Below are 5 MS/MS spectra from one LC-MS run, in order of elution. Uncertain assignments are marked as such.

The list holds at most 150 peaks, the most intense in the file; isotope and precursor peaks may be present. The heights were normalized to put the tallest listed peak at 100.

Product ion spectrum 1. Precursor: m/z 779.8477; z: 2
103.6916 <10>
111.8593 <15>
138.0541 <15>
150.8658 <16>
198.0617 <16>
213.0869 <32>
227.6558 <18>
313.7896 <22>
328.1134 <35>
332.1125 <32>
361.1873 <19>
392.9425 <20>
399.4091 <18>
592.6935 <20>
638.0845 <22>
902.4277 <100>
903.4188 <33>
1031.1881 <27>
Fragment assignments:
902.4277: y8
332.1125: b3 +TDD
328.1134: internal DDP
Sequence: TDDPDLPEENQASK
ID confidence: uncertain
Could also be: -

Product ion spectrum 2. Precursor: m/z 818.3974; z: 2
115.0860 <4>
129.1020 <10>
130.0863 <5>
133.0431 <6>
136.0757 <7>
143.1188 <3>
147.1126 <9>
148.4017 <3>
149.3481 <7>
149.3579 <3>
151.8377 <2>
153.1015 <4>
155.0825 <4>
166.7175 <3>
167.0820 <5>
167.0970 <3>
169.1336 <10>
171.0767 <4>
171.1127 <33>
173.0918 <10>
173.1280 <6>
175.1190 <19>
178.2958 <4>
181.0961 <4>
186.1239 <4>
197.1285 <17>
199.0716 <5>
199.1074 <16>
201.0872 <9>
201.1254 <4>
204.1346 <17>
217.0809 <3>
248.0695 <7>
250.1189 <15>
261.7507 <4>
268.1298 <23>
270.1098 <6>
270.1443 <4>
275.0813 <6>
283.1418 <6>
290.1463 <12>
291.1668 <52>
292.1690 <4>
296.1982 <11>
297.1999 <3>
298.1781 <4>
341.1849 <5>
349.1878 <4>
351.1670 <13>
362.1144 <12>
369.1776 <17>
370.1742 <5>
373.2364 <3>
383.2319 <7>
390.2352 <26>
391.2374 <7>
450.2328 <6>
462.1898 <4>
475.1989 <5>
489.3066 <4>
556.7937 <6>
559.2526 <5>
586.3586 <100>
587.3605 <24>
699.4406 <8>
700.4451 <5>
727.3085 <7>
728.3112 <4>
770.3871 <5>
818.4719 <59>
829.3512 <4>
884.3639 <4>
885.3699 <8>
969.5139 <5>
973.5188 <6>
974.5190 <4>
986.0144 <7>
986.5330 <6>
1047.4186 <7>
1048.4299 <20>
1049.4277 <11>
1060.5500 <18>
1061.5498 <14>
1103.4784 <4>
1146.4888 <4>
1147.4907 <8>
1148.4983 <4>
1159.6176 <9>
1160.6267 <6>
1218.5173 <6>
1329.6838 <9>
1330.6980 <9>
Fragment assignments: none
Sequence: unidentified

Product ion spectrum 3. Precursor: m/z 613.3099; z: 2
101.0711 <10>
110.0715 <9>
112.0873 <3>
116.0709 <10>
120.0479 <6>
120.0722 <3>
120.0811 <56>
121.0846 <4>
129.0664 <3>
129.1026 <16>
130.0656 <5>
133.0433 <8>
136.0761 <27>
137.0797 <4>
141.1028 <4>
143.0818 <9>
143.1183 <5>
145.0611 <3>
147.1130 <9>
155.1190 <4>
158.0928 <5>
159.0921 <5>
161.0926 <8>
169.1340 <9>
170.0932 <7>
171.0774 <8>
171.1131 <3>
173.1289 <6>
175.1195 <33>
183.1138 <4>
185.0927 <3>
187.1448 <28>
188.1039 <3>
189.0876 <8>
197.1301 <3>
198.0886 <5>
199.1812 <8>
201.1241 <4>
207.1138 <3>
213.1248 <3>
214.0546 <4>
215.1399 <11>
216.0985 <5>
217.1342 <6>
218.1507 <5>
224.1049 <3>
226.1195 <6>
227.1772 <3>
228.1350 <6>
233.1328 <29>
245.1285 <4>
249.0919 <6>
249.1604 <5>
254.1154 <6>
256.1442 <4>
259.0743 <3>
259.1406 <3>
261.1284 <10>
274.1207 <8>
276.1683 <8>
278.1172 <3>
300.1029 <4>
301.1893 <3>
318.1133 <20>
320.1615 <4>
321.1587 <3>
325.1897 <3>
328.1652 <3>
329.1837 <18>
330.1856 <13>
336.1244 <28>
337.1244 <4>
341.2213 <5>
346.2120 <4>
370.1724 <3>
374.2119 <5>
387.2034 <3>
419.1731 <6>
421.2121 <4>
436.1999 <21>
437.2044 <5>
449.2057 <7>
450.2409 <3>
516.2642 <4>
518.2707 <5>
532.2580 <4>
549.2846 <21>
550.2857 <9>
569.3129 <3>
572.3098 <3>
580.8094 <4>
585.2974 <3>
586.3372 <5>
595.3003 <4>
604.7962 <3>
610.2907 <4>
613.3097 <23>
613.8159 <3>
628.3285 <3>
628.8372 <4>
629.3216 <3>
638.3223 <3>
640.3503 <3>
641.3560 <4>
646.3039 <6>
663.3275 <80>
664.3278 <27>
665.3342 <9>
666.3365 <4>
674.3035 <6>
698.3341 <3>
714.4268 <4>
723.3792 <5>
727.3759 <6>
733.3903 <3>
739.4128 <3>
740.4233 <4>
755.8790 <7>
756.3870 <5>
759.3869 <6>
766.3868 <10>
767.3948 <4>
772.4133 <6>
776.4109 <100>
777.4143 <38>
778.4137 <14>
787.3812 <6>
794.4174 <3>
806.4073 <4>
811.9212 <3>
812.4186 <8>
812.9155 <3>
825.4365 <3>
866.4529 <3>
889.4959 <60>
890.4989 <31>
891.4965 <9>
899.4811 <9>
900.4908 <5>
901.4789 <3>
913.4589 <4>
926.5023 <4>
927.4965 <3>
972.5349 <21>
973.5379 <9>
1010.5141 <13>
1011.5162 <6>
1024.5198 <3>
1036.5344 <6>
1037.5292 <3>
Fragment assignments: none
Sequence: unidentified
Seems to contain ions of: STM[+15.9949]ILNIC[+57.0215]TR/2 at m/z 612.81, with y1 175.1195, b2 189.0876, y2 276.1683, b3 336.1244, y3 436.1999, b4 449.2057, y4 549.2846, y5 663.3275, y6 776.4109, y7 889.4959, y8 1036.5344

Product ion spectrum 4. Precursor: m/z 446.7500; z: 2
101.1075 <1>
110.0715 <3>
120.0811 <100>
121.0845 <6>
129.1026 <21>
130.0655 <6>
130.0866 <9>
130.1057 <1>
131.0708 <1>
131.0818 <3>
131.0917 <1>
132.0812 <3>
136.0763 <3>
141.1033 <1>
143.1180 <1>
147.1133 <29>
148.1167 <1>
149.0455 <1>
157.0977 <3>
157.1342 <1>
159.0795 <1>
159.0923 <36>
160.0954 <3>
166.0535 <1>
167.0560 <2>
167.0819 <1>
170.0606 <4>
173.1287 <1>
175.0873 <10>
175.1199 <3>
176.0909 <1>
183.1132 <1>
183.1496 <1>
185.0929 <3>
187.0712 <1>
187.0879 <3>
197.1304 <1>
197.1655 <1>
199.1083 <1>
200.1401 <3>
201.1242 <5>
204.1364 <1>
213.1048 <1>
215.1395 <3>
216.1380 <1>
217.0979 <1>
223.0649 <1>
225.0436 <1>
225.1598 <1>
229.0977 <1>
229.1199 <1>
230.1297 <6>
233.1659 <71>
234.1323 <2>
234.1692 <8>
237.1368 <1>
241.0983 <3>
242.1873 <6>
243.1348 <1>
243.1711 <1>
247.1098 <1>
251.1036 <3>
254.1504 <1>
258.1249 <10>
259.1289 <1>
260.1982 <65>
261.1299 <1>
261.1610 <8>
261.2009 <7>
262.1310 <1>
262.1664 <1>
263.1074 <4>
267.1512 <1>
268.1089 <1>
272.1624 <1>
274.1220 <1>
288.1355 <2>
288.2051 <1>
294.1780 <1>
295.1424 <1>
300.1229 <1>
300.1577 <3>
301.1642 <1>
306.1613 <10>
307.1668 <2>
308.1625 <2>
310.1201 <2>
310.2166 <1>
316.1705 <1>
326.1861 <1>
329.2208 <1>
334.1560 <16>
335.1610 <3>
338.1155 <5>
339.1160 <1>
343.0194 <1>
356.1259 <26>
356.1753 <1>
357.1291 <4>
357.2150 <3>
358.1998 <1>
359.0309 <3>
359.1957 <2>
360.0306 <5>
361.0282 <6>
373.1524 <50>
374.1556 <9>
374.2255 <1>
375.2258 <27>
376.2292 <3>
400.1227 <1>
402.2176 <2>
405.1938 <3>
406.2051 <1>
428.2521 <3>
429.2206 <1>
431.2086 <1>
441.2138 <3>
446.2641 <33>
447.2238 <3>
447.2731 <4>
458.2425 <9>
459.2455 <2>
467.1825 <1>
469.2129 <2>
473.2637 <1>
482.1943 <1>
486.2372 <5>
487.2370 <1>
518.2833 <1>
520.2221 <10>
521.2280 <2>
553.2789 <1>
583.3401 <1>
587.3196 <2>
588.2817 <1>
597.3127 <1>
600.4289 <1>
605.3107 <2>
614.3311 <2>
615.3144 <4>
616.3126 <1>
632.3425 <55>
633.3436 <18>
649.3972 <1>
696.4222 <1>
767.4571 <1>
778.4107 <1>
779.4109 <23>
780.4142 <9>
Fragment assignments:
147.1133: y1 +K
260.1982: y2 +L
375.2258: y3 +D
632.3425: y5 +WA
779.4109: y6 +F
261.1610: b2 +LF
518.2833: b4 +WA
129.1026: y1-H2O
130.0866: y1-NH3
242.1873: y2-H2O
243.1711: y2-NH3
357.2150: y3-H2O
358.1998: y3-NH3
428.2521: y4-H2O
614.3311: y5-H2O
615.3144: y5-NH3
308.1625: y5-NH3(2+)
233.1659: a2
187.0712: internal AD
201.1242: internal DL-CO
229.1199: internal DL
230.1297: internal WA-CO
258.1249: internal WA
300.1577: internal ADL
306.1613: internal FW-CO
334.1560: internal FW
373.1524: internal WAD
405.1938: internal FWA
486.2372: internal WADL
520.2221: internal FWAD
101.1075: imm(K)
120.0811: imm(F)
159.0923: imm(W)
121.0845: imm(F) isotope
130.1057: y1-H2O isotope
148.1167: y1 isotope
160.0954: imm(W) isotope
234.1692: a2 isotope
259.1289: internal WA isotope
261.2009: y2 isotope
262.1664: b2 isotope
301.1642: internal ADL isotope
307.1668: internal FW-CO isotope
335.1610: internal FW isotope
374.1556: internal WAD isotope
376.2292: y3 isotope
487.2370: internal WADL isotope
521.2280: internal FWAD isotope
616.3126: y5-NH3 isotope
633.3436: y5 isotope
780.4142: y6 isotope
Sequence: LFWADLK
ID confidence: favoured
Could also be: -

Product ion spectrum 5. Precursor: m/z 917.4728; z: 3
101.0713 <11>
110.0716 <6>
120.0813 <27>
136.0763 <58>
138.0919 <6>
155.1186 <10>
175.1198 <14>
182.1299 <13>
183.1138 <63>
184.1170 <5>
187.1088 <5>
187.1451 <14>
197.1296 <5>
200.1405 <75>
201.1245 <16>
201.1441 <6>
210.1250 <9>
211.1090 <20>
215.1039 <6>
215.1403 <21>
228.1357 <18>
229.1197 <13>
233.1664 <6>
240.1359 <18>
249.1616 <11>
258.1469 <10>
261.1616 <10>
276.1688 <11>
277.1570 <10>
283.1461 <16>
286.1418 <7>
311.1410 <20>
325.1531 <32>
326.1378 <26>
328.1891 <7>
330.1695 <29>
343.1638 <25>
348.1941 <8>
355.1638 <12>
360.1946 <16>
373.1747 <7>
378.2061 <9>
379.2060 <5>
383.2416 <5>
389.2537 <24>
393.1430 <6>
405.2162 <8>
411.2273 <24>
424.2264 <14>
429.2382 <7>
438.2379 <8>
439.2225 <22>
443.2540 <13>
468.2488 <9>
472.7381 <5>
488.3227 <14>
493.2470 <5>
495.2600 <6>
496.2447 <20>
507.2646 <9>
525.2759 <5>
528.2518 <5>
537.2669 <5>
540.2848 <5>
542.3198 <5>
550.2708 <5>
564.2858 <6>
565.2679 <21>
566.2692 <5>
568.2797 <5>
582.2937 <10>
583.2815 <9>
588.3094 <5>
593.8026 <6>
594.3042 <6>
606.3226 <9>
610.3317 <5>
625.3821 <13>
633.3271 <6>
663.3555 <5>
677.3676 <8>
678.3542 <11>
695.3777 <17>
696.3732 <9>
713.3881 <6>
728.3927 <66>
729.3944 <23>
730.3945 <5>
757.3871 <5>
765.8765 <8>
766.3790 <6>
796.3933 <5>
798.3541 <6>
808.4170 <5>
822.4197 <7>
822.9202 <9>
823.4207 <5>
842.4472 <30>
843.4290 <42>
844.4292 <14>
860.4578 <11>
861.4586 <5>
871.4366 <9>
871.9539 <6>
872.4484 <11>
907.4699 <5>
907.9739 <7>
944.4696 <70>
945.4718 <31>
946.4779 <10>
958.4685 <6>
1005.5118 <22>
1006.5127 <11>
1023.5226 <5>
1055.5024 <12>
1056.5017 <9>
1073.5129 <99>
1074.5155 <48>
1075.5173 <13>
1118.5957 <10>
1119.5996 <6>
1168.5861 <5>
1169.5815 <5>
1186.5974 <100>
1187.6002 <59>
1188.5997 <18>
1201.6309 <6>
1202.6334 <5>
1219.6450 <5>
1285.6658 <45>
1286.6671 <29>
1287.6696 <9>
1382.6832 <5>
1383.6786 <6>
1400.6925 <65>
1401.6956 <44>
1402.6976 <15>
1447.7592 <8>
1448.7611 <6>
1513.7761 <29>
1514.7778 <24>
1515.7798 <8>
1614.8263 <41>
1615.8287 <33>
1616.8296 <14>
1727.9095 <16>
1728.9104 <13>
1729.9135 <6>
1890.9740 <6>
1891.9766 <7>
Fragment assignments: none
Sequence: no confident match

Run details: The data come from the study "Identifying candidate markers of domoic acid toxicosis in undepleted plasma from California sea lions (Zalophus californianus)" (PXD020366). This one is from Zalophus californianus. Plasma diluted, reduced (DTT), alkylated (chloroacetamide), LysC/trypsin digested, C18 spin-column cleanup; nanoLC C18 65 min gradient on Orbitrap Fusion Lumos, positive mode, data-dependent HCD, high-resolution MS1 and MS2, label-free MS1 quantification. Experimental condition: material: plasma, undepleted. Peptides were produced with trypsin as the protease. Instrument: Orbitrap Fusion Lumos.